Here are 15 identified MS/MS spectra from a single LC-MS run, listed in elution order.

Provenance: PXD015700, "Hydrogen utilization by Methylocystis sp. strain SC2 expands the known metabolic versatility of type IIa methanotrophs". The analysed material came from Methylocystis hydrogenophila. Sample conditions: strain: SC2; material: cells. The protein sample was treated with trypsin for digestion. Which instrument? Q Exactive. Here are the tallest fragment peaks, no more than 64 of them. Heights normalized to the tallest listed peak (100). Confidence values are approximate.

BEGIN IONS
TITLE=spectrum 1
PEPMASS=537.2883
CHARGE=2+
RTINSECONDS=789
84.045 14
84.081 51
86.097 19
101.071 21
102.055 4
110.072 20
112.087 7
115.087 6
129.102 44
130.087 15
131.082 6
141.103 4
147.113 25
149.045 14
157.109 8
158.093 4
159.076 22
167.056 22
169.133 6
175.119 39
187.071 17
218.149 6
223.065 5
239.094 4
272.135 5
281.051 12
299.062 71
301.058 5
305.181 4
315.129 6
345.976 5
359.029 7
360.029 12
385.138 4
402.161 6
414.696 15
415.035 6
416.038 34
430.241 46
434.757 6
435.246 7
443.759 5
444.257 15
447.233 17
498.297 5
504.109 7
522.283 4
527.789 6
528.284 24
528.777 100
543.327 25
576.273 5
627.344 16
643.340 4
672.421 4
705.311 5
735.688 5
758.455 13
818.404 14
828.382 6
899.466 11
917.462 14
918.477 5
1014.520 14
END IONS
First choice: RVLEEASNR (very strong, 99%)
Precursor mass error: -0.4 ppm
Bonds covered: 6 of 8
From protein: Polyphosphate kinase (ppk, A0ABX6EDZ2)
Peak assignments: {"84.045": "imm. E-H2O", "86.097": "imm. L/I", "102.055": "imm. E", "112.087": "imm. R-NH3", "157.109": "y_1-H2O", "158.093": "y_1-NH3", "175.119": "y_1", "272.135": "y_2-NH3", "402.161": "int(EASN)", "447.233": "y_4", "498.297": "b_4", "528.284": "precursor-H2O(2+)", "528.777": "precursor-NH3(2+)", "576.273": "y_5", "627.344": "b_5", "705.311": "y_6", "818.404": "y_7", "899.466": "b_8", "917.462": "y_8"}

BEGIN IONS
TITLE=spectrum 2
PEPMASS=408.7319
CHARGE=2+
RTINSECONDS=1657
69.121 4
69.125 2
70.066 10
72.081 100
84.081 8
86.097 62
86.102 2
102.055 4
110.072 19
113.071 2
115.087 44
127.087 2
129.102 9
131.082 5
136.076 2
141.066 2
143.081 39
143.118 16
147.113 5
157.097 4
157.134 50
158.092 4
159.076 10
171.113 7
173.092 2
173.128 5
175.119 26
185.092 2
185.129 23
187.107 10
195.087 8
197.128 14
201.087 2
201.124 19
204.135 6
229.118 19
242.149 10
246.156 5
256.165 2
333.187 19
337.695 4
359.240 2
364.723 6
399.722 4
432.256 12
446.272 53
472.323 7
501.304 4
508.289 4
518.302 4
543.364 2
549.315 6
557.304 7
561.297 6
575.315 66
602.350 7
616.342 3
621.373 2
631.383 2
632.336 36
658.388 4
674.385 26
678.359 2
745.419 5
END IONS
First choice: AAVELSAR (very strong, 99%)
Precursor mass error: -1.1 ppm
Bonds covered: 7 of 7
Peak assignments: {"72.081": "imm. V", "86.097": "imm. L/I", "102.055": "imm. E", "115.087": "a_2", "131.082": "int(SA-CO)", "141.066": "int(SA-H2O)", "143.081": "b_2", "143.118": "int(AV-CO)", "158.092": "y_1-NH3", "159.076": "int(SA)", "171.113": "int(AV)", "173.128": "int(LS-CO)", "175.119": "y_1", "201.124": "int(LS)", "229.118": "int(VE)", "242.149": "b_3", "246.156": "y_2", "333.187": "y_3", "337.695": "y_6(2+)", "446.272": "y_4", "557.304": "y_5-H2O", "575.315": "y_5", "674.385": "y_6", "745.419": "y_7"}

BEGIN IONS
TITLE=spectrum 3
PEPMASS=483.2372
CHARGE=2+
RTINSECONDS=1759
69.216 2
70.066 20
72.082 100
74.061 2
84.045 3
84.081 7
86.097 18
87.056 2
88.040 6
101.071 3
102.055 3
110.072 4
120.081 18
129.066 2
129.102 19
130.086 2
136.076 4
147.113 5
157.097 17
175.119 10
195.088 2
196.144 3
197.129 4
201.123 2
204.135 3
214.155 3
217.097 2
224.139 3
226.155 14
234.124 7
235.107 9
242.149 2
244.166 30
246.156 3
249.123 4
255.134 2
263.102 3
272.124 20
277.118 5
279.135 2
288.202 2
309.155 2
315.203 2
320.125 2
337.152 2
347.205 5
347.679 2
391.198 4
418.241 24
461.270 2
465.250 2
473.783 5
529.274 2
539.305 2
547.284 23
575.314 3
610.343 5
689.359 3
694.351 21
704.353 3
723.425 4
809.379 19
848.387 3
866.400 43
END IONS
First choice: VGDFEATAR (very strong, 99%)
Precursor mass error: -1.6 ppm
Bonds covered: 8 of 8
Peak assignments: {"72.082": "imm. V", "74.061": "imm. T", "84.045": "imm. E-H2O", "88.040": "imm. D", "102.055": "imm. E", "120.081": "imm. F", "129.102": "a_2", "157.097": "b_2", "175.119": "y_1", "235.107": "int(DF-CO)", "246.156": "y_2", "249.123": "int(FE-CO)", "263.102": "int(DF)", "272.124": "b_3", "277.118": "int(FE)", "320.125": "int(GDF)", "347.205": "y_3", "347.679": "y_6(2+)", "418.241": "y_4", "529.274": "y_5-H2O", "547.284": "y_5", "694.351": "y_6", "809.379": "y_7", "848.387": "y_8-H2O", "866.400": "y_8"}

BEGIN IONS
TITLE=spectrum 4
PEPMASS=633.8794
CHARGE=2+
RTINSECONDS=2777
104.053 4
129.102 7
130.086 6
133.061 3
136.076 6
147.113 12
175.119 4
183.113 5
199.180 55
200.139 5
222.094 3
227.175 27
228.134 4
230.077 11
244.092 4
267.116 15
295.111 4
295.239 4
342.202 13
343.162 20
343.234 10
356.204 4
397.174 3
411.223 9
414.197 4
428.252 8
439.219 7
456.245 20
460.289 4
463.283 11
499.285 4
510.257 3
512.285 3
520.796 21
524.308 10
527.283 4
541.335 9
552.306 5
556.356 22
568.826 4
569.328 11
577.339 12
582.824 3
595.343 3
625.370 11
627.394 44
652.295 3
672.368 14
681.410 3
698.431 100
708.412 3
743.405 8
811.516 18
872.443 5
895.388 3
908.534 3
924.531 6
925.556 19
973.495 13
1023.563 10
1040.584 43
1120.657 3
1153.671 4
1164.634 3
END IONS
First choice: LLDNLAAGRPVK (very strong, 99%)
Precursor mass error: -1.0 ppm
Bonds covered: 9 of 11
From protein: NADH-quinone oxidoreductase subunit NuoE (nuoE, A0ABX6EIK2)
Peak assignments: {"129.102": "y_1-H2O", "130.086": "y_1-NH3", "147.113": "y_1", "199.180": "a_2", "200.139": "int(NL-CO)", "227.175": "b_2", "228.134": "int(NL)", "230.077": "int(DN)", "342.202": "b_3", "343.162": "int(LDN)", "343.234": "y_3", "356.204": "int(AAGR)", "414.197": "int(DNLA)", "428.252": "a_4", "439.219": "b_4-NH3", "456.245": "b_4", "463.283": "y_9(2+)", "512.285": "y_10-NH3(2+)", "520.796": "y_10(2+)", "541.335": "a_5", "552.306": "b_5-NH3", "556.356": "y_5", "568.826": "y_11-NH3(2+)", "569.328": "b_5", "577.339": "y_11(2+)", "625.370": "precursor-NH3(2+)", "627.394": "y_6", "681.410": "y_7-NH3", "698.431": "y_7", "811.516": "y_8", "908.534": "y_9-NH3", "924.531": "b_9", "925.556": "y_9", "1023.563": "y_10-NH3", "1040.584": "y_10", "1120.657": "b_11", "1153.671": "y_11"}

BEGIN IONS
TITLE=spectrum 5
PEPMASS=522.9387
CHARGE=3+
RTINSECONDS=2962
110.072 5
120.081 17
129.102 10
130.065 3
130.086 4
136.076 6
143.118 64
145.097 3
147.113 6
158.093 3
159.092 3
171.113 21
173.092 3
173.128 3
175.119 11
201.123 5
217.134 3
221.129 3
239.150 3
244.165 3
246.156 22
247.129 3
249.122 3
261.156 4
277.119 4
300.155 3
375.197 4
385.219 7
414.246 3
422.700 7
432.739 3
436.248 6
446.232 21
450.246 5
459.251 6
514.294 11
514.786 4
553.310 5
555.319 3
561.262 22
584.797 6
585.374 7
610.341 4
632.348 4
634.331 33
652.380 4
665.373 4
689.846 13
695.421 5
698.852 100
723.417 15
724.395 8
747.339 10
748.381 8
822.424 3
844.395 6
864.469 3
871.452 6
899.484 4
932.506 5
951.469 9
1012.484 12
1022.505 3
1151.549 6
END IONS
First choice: AVEVRPAPWDAEAR (very strong, 99%)
Precursor mass error: -0.5 ppm
Bonds covered: 13 of 13
From protein: DUF3108 domain-containing protein (EHO51_09270, A0A3G8M5P2)
Peak assignments: {"143.118": "a_2", "158.093": "y_1-NH3", "159.092": "imm. W", "171.113": "b_2", "175.119": "y_1", "246.156": "y_2", "300.155": "b_3", "375.197": "y_3", "385.219": "int(EVR)", "422.700": "y_7(2+)", "446.232": "y_4", "555.319": "b_5", "561.262": "y_5", "584.797": "y_10(2+)", "634.331": "y_11(2+)", "652.380": "b_6", "689.846": "y_12-H2O(2+)", "695.421": "a_7", "698.852": "y_12(2+)", "723.417": "b_7", "747.339": "y_6", "748.381": "y_13(2+)", "844.395": "y_7", "1012.484": "y_9", "1151.549": "y_10-NH3"}

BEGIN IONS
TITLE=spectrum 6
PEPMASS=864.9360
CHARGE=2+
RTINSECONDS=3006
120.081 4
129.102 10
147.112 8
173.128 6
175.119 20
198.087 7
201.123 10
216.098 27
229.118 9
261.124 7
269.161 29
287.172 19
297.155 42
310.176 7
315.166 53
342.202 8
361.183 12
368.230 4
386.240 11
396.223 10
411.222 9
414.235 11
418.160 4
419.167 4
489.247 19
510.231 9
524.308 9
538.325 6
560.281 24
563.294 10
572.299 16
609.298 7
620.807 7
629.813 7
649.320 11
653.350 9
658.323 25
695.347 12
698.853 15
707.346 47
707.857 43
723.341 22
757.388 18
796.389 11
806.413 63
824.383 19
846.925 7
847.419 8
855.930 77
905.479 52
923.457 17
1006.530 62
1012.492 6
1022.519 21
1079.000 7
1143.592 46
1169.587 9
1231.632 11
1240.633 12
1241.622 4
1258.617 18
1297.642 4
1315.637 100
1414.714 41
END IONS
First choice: GGTVVGDHTVVFAGAGER (very strong, 99%)
Precursor mass error: -1.0 ppm
Bonds covered: 14 of 17
From protein: 4-hydroxy-tetrahydrodipicolinate reductase (dapB, A0ABX6EC83)
Peak assignments: {"120.081": "imm. F", "173.128": "int(TV-CO)", "175.119": "y_1", "198.087": "b_3-H2O", "201.123": "int(TV)", "216.098": "b_3", "287.172": "a_4", "297.155": "b_4-H2O", "315.166": "b_4", "361.183": "y_3", "386.240": "a_5", "396.223": "b_5-H2O", "414.235": "b_5", "489.247": "y_5", "560.281": "y_6", "563.294": "y_11-H2O(2+)", "572.299": "y_11(2+)", "620.807": "y_12-H2O(2+)", "629.813": "y_12(2+)", "658.323": "y_13(2+)", "695.347": "a_8", "698.853": "y_14-H2O(2+)", "707.346": "y_7", "707.857": "y_14(2+)", "723.341": "b_8", "757.388": "y_15(2+)", "796.389": "a_9", "806.413": "y_8", "824.383": "b_9", "855.930": "precursor-H2O(2+)", "905.479": "y_9", "923.457": "b_10", "1006.530": "y_10", "1022.519": "b_11", "1143.592": "y_11", "1169.587": "b_12", "1240.633": "b_13", "1258.617": "y_12", "1297.642": "b_14", "1315.637": "y_13", "1414.714": "y_14"}

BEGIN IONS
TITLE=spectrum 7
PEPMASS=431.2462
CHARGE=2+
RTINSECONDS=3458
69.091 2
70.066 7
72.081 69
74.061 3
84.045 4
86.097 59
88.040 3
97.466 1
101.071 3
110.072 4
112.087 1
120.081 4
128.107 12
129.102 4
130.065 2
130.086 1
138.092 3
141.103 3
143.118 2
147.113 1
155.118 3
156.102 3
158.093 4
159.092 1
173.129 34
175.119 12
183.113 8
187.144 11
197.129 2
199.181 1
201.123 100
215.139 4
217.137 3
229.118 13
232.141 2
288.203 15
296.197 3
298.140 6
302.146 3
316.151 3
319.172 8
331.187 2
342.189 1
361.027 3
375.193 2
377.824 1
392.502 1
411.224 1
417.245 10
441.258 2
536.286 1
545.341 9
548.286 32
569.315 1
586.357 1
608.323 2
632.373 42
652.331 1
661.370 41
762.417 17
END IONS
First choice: VTLMELR (very strong, 99%)
Precursor mass error: -1.3 ppm
Bonds covered: 6 of 6
Peak assignments: {"72.081": "imm. V", "74.061": "imm. T", "84.045": "imm. E-H2O", "86.097": "imm. L/I", "112.087": "imm. R-NH3", "158.093": "y_1-NH3", "173.129": "a_2", "175.119": "y_1", "183.113": "b_2-H2O", "187.144": "int(TL-CO)", "197.129": "int(TL-H2O)", "201.123": "b_2", "215.139": "int(TL)", "288.203": "y_2", "296.197": "b_3-H2O", "331.187": "y_5(2+)", "417.245": "y_3", "548.286": "y_4", "661.370": "y_5", "762.417": "y_6"}

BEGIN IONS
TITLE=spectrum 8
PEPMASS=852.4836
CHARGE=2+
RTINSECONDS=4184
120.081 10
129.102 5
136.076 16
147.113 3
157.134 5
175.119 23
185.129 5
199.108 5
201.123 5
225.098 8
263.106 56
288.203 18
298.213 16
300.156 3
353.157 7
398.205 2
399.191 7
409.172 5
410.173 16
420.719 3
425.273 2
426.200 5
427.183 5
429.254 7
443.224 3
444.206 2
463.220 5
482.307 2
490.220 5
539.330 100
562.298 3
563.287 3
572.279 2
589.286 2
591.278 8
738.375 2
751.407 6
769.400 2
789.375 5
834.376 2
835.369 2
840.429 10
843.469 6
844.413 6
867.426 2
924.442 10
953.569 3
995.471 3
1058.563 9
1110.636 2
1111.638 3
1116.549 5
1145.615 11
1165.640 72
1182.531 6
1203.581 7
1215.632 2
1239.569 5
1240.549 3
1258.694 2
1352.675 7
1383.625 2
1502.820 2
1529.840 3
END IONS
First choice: AILMISPARPDGPPIR (very strong, 99%)
Precursor mass error: -1.5 ppm
Bonds covered: 8 of 15
From protein: tRNA threonylcarbamoyladenosine biosynthesis protein TsaE (tsaE, A0A3G8M1V1)
Peak assignments: {"157.134": "a_2", "175.119": "y_1", "185.129": "b_2", "201.123": "int(IS)", "288.203": "y_2", "298.213": "b_3", "429.254": "b_4", "482.307": "y_4", "539.330": "y_5", "751.407": "y_7", "843.469": "precursor-H2O(2+)", "953.569": "b_9", "1058.563": "y_10-NH3", "1145.615": "y_11-NH3", "1165.640": "b_11", "1258.694": "y_12-NH3", "1502.820": "y_14-NH3", "1529.840": "b_15"}

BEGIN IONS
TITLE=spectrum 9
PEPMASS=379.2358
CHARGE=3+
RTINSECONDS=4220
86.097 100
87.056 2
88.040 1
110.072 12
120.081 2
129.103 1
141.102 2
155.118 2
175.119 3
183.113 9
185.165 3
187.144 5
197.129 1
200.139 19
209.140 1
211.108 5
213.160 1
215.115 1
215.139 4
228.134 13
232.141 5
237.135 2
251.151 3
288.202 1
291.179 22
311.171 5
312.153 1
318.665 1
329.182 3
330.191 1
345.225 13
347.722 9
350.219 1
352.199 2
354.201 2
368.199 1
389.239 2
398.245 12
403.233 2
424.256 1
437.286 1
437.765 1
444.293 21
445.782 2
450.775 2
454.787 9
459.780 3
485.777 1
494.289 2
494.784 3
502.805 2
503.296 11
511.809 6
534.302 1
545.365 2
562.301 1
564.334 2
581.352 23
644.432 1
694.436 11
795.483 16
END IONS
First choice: INLTLHVLGR (very strong, 99%)
Precursor mass error: -1.5 ppm
Bonds covered: 9 of 9
From protein: 4-diphosphocytidyl-2-C-methyl-D-erythritol kinase (ispE, A0ABX6EMW8)
Peak assignments: {"86.097": "imm. L/I", "87.056": "imm. N", "110.072": "imm. H", "175.119": "y_1", "185.165": "int(VL-CO)", "187.144": "int(LT-CO)", "197.129": "int(LT-H2O)", "200.139": "a_2", "209.140": "int(HV-CO)", "211.108": "b_2-NH3", "213.160": "int(VL)", "215.115": "y_2-NH3", "215.139": "int(LT)", "228.134": "b_2", "232.141": "y_2", "237.135": "int(HV)", "251.151": "int(LH)", "291.179": "y_5(2+)", "311.171": "int(NLT-H2O)", "329.182": "int(NLT)", "345.225": "y_3", "347.722": "y_6(2+)", "350.219": "int(LHV)", "352.199": "int(TLH)", "389.239": "y_7-H2O(2+)", "398.245": "y_7(2+)", "424.256": "b_4-H2O", "444.293": "y_4", "445.782": "y_8-H2O(2+)", "454.787": "y_8(2+)", "502.805": "y_9-H2O(2+)", "503.296": "y_9-NH3(2+)", "511.809": "y_9(2+)", "581.352": "y_5", "694.436": "y_6", "795.483": "y_7"}

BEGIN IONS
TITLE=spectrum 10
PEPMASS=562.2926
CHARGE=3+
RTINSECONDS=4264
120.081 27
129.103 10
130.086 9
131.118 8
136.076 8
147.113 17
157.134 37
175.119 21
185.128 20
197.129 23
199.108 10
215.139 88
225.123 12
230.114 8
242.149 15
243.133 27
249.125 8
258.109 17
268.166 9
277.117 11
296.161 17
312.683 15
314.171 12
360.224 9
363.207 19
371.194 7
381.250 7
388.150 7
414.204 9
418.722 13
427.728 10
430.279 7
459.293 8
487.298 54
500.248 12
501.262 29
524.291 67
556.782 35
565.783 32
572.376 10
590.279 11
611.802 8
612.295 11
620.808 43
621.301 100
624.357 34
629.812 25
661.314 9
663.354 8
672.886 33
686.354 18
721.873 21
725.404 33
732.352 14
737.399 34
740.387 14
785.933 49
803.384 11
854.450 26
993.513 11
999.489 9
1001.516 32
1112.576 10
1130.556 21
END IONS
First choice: ELALQEFETHGAALR (very strong, 99%)
Precursor mass error: -1.2 ppm
Bonds covered: 11 of 14
Peak assignments: {"120.081": "imm. F", "157.134": "int(LA-CO)", "175.119": "y_1", "185.128": "int(LA)", "215.139": "a_2", "225.123": "b_2-H2O", "230.114": "int(QE-CO)", "242.149": "int(LQ)", "243.133": "b_2", "249.125": "int(EF-CO)", "258.109": "int(QE)", "277.117": "int(EF)", "296.161": "b_3-H2O", "312.683": "y_6(2+)", "314.171": "b_3", "363.207": "y_7(2+)", "371.194": "int(LQE)", "418.722": "y_8-H2O(2+)", "427.728": "y_8(2+)", "430.279": "y_4", "487.298": "y_5", "501.262": "y_9(2+)", "556.782": "y_10-H2O(2+)", "565.783": "y_10(2+)", "620.808": "y_11-H2O(2+)", "621.301": "y_11-NH3(2+)", "624.357": "y_6", "629.812": "y_11(2+)", "686.354": "y_12(2+)", "721.873": "y_13(2+)", "725.404": "y_7", "854.450": "y_8", "1001.516": "y_9", "1130.556": "y_10"}

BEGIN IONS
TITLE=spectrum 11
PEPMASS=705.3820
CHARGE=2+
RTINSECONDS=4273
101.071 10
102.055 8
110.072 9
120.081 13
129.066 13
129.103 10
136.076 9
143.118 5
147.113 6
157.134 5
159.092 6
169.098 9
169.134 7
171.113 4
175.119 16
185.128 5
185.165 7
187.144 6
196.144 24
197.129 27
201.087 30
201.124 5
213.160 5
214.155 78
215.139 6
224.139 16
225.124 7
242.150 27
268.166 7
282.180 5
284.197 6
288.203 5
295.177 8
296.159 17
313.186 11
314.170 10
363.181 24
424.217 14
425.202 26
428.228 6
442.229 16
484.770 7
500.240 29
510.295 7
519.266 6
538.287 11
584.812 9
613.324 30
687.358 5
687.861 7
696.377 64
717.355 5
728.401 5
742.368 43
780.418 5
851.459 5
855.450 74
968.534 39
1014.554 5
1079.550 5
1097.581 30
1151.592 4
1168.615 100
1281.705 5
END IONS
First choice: QIAEILELHGMR (very strong, 99%)
Precursor mass error: -0.2 ppm
Bonds covered: 10 of 11
Peak assignments: {"101.071": "a_1", "102.055": "imm. E", "110.072": "imm. H", "157.134": "int(IA-CO)", "175.119": "y_1", "185.128": "int(IA)", "201.087": "int(AE)", "214.155": "a_2", "224.139": "b_2-H2O", "225.124": "b_2-NH3", "242.150": "b_2", "295.177": "b_3-H2O", "296.159": "b_3-NH3", "313.186": "b_3", "314.170": "int(IAE)", "363.181": "y_3", "424.217": "b_4-H2O", "425.202": "b_4-NH3", "428.228": "y_7(2+)", "442.229": "b_4", "484.770": "y_8(2+)", "500.240": "y_4", "538.287": "b_5-NH3", "584.812": "y_10(2+)", "613.324": "y_5", "696.377": "precursor-H2O(2+)", "742.368": "y_6", "780.418": "b_7-NH3", "855.450": "y_7", "968.534": "y_8", "1097.581": "y_9", "1151.592": "y_10-NH3", "1168.615": "y_10", "1281.705": "y_11"}

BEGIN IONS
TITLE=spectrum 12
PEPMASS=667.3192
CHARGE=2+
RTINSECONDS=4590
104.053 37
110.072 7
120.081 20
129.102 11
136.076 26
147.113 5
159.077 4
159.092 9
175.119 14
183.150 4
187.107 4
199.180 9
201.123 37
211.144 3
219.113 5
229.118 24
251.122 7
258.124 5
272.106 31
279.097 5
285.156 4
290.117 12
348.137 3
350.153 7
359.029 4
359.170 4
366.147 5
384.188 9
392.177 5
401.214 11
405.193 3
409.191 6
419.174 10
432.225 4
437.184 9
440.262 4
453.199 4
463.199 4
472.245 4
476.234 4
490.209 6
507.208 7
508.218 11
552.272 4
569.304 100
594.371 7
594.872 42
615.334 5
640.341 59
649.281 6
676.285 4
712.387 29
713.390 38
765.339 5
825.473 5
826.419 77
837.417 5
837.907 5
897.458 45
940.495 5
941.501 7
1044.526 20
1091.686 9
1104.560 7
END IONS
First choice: ASMFAWAPAPER (very strong, 99%)
Precursor mass error: -3.5 ppm
Bonds covered: 8 of 11
Peak assignments: {"104.053": "imm. M", "120.081": "imm. F", "159.077": "b_2", "159.092": "imm. W", "175.119": "y_1", "219.113": "int(FA)", "258.124": "int(AW)", "272.106": "b_3-H2O", "290.117": "b_3", "348.137": "int(SMF-H2O)", "350.153": "int(MFA)", "366.147": "int(SMF)", "384.188": "y_3-NH3", "401.214": "y_3", "405.193": "int(FAW)", "409.191": "a_4", "419.174": "b_4-H2O", "437.184": "b_4", "490.209": "b_5-H2O", "508.218": "b_5", "552.272": "y_5-NH3", "569.304": "y_5", "640.341": "y_6", "676.285": "b_6-H2O", "765.339": "b_7", "826.419": "y_7", "897.458": "y_8", "1044.526": "y_9"}

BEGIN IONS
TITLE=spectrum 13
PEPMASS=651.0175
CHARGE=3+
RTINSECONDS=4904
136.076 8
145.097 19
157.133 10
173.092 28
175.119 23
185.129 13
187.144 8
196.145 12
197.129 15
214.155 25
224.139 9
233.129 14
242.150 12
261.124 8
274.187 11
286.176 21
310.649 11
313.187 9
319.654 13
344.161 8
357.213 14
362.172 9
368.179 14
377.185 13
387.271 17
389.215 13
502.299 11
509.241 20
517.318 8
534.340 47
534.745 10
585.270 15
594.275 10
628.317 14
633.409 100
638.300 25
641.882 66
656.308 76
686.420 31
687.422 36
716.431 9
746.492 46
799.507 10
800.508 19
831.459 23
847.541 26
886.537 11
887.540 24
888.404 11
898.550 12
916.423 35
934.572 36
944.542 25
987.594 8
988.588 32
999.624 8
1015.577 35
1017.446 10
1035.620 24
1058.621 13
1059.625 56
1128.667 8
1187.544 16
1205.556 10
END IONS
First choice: RPNNSSPYTSTIVFLVR (very strong, 99%)
Precursor mass error: -0.8 ppm
Bonds covered: 11 of 16
Peak assignments: {"136.076": "imm. Y", "175.119": "y_1", "233.129": "int(PY-CO)", "261.124": "int(PY)", "274.187": "y_2", "319.654": "b_6-H2O(2+)", "344.161": "int(PYT-H2O)", "362.172": "int(PYT)", "368.179": "b_7-H2O(2+)", "377.185": "b_7(2+)", "387.271": "y_3", "509.241": "b_9(2+)", "517.318": "y_4-NH3", "534.340": "y_4", "594.275": "b_11-H2O(2+)", "628.317": "a_6", "633.409": "y_5", "638.300": "b_6-H2O", "656.308": "b_6", "746.492": "y_6", "847.541": "y_7", "916.423": "b_8", "934.572": "y_8", "1035.620": "y_9", "1187.544": "b_11-H2O", "1205.556": "b_11"}

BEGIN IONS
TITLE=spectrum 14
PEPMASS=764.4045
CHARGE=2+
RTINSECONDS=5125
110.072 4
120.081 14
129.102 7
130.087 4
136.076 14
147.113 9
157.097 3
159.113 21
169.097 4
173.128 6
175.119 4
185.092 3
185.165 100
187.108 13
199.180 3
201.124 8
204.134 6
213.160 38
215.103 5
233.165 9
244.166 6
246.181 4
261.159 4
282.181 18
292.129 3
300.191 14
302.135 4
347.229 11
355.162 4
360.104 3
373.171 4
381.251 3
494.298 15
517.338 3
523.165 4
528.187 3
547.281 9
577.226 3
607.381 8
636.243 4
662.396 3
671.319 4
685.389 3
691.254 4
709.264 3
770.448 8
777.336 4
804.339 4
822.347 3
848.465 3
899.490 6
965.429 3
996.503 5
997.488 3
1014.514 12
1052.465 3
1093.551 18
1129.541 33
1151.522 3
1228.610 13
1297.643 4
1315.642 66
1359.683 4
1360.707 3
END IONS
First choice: VISVDDEYLFTVK (strong, 90%)
Precursor mass error: +5.0 ppm
Bonds covered: 11 of 12
Peak assignments: {"120.081": "imm. F", "129.102": "y_1-H2O", "130.087": "y_1-NH3", "136.076": "imm. Y", "147.113": "y_1", "159.113": "int(SV-CO)", "169.097": "int(SV-H2O)", "173.128": "int(IS-CO)", "185.165": "a_2", "187.108": "int(SV)", "201.124": "int(IS)", "213.160": "b_2", "215.103": "int(VD)", "233.165": "int(LF-CO)", "246.181": "y_2", "261.159": "int(LF)", "282.181": "b_3-H2O", "300.191": "b_3", "302.135": "int(SVD)", "347.229": "y_3", "360.104": "int(DDE)", "381.251": "b_4-H2O", "494.298": "y_4", "523.165": "int(DDEY)", "607.381": "y_5", "770.448": "y_6", "899.490": "y_7", "996.503": "y_8-H2O", "997.488": "y_8-NH3", "1014.514": "y_8", "1129.541": "y_9", "1228.610": "y_10", "1315.642": "y_11"}

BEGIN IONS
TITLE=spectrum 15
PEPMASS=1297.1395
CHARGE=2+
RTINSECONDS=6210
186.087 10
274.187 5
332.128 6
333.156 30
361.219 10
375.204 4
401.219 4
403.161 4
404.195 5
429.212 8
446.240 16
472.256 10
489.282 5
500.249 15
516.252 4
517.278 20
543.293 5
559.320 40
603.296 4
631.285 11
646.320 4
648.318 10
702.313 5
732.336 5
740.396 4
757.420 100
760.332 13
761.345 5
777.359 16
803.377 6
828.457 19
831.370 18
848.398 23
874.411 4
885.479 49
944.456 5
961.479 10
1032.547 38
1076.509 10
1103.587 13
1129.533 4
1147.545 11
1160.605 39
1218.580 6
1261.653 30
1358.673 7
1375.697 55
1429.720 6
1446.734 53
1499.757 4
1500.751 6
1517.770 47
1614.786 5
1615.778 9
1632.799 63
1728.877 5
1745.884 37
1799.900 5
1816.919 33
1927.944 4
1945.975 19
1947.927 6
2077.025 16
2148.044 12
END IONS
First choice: ANFLAMEALDAANTGAFGAPTPTSVR (very strong, 99%)
Precursor mass error: +0.1 ppm
Bonds covered: 21 of 25
From protein: Hydroxylamine reductase (hcp, A0A3G8M4L7)
Peak assignments: {"186.087": "b_2", "274.187": "y_2", "332.128": "int(AME)", "333.156": "b_3", "361.219": "y_3", "375.204": "int(NFL)", "429.212": "b_4-NH3", "446.240": "b_4", "489.282": "a_5", "500.249": "b_5-NH3", "517.278": "b_5", "559.320": "y_5", "631.285": "b_6-NH3", "648.318": "b_6", "740.396": "y_7-NH3", "757.420": "y_7", "760.332": "b_7-NH3", "777.359": "b_7", "828.457": "y_8", "831.370": "b_8-NH3", "848.398": "b_8", "885.479": "y_9", "944.456": "b_9-NH3", "961.479": "b_9", "1032.547": "y_10", "1076.509": "b_10", "1103.587": "y_11", "1129.533": "b_11-H2O", "1147.545": "b_11", "1160.605": "y_12", "1218.580": "b_12", "1261.653": "y_13", "1358.673": "y_14-NH3", "1375.697": "y_14", "1429.720": "y_15-NH3", "1446.734": "y_15", "1499.757": "y_16-H2O", "1500.751": "y_16-NH3", "1517.770": "y_16", "1614.786": "y_17-H2O", "1615.778": "y_17-NH3", "1632.799": "y_17", "1745.884": "y_18", "1799.900": "y_19-NH3", "1816.919": "y_19", "1927.944": "y_20-H2O", "1945.975": "y_20", "2148.044": "y_22"}